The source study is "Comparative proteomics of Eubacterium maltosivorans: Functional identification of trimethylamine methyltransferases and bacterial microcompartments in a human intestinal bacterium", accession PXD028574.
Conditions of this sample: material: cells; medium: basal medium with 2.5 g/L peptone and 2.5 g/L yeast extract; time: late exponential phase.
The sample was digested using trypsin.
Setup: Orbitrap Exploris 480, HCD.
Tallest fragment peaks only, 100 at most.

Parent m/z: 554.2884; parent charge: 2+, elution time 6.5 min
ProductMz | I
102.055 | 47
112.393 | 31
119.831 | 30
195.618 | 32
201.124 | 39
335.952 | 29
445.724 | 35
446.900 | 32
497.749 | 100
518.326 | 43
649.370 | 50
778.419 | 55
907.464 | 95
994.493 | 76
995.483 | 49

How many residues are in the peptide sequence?
Residues: 10.

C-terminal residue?
Lysine [K].

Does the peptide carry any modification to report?
No modification to report.

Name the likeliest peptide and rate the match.
LSEEMSGKVK (0.99)

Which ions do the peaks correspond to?
E immonium = 102.055; b2+ = 201.124; y8-NH3++ = 445.724; y9++ = 497.749; y5+ = 518.326; y6+ = 649.370; y7+ = 778.419; y8+ = 907.464; y9+ = 994.493

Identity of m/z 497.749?
The annotation at m/z 497.749 is y9++, which stands for the last 9 residues (SEEMSGKVK), charge 2+.

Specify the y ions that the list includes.
y5, y6, y7, y8 and y9.